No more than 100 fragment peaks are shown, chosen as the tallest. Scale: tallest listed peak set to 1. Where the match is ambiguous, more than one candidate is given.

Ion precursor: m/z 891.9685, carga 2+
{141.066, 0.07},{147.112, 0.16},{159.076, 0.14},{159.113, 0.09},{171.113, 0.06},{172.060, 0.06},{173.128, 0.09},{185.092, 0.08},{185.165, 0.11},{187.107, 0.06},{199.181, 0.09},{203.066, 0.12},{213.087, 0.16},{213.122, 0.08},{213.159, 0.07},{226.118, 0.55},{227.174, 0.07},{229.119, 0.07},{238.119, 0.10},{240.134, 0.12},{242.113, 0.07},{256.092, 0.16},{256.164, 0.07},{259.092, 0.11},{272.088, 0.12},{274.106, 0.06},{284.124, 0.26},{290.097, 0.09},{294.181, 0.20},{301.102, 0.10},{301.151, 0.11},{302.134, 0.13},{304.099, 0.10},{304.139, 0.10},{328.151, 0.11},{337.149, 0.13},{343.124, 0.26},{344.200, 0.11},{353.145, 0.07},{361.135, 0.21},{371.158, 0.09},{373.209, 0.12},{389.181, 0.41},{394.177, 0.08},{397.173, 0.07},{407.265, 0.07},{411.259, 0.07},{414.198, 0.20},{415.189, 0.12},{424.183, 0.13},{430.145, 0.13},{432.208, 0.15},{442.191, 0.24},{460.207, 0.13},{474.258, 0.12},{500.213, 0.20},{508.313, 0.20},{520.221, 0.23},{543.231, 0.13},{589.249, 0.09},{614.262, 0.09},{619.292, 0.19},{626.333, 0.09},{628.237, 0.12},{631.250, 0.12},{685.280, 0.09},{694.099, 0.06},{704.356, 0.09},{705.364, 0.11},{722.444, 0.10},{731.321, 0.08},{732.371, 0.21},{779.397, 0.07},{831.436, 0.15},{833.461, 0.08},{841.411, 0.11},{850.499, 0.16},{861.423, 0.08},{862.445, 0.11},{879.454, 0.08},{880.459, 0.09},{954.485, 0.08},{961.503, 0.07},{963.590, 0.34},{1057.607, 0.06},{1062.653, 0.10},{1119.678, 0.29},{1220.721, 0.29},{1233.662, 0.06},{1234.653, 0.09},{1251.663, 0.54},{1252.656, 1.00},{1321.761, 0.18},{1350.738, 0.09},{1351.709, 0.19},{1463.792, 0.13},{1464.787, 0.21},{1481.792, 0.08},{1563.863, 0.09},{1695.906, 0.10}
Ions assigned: y_1+ +K = 147.112, y_2+ +F = 294.181, y_3+ +L = 407.265, y_4+ +T = 508.313, y_6+ +TI = 722.444, y_7+ +Q = 850.499, y_8+ +L = 963.590, y_9+ +V = 1062.653, y_10+ +G = 1119.678, y_11+ +T = 1220.721, y_12+ +T = 1321.761, y_13+ +C[+57.0215] = 1481.792, b_3+ +ETA = 302.134, y_13-H2O+ = 1463.792, y_13-NH3+ = 1464.787, b_2-H2O+ = 213.087, b_3-H2O+ = 284.124
Proposed peptide: ETAC[+57.0215]TTGVLQTITLFK
Estimated probability: 0.99
PTMs: carbamidomethylation on C4; Monoisotopic mass: 1781.9233 Da; Error: -0.5 ppm; Matched intensity: 22%; Bond coverage: 12 of 15; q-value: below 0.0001; Species: Bos taurus; Residues whose order the peaks leave open: E1-A3, T11-I12

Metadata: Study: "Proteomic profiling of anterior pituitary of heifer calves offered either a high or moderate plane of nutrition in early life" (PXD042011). Taxonomy: Bos taurus. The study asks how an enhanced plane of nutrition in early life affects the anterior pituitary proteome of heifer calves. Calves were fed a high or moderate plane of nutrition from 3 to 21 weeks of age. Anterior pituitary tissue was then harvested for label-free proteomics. Conditions of this sample: material: anterior pituitary; time: 21 weeks of age. Peptides were produced with trypsin as the protease. Setup: Q Exactive HF, HCD.